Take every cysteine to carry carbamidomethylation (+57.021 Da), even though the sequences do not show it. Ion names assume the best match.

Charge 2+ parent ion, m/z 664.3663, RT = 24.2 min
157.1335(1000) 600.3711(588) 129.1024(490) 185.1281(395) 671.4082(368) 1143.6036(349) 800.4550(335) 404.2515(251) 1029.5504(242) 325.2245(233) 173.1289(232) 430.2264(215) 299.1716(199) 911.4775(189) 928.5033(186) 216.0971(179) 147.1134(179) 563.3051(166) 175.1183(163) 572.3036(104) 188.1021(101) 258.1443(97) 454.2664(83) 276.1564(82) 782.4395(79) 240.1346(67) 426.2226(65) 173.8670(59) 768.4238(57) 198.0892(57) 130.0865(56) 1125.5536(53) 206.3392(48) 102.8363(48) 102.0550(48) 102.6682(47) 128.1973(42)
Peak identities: y1 +K = 147.1134 | y2 +E = 276.1564 | y3 +K = 404.2515 | y5 +PV = 600.3711 | y6 +A = 671.4082 | y7 +E = 800.4550 | y8 +Q = 928.5033 | y9 +T = 1029.5504 | y10 +N = 1143.6036 | y10^2 = 572.3036 | b2 +AI = 185.1281 | b3 +N = 299.1716 | y1-H2O = 129.1024 | y1-NH3 = 130.0865 | y2-H2O = 258.1443 | y7-H2O = 782.4395 | y8-NH3 = 911.4775 | y10-H2O^2 = 563.3051 | a2 = 157.1335 | int NT-CO = 188.1021 | int NT-H2O = 198.0892 | int NT = 216.0971 | int PVK = 325.2245 | int PVKE = 454.2664 | immonium E = 102.0550
Peptide call: AINTQEAPVKEK [very high, 99%]
PTMs: none
Molecular formula: C57H98N16O20
Intensity explained: 85%
Backbone bonds with an ion: 9 of 11
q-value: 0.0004
Taxon: Homo sapiens

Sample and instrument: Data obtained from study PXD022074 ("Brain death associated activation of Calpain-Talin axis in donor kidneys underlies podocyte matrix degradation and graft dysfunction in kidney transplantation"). In terms of species, the sample is from Homo sapiens. The sample: run type: fraction series; material: kidney cortex biopsy, pooled; fraction: gel slice 06. The protease used was trypsin. Instrument of acquisition: Q Exactive HF.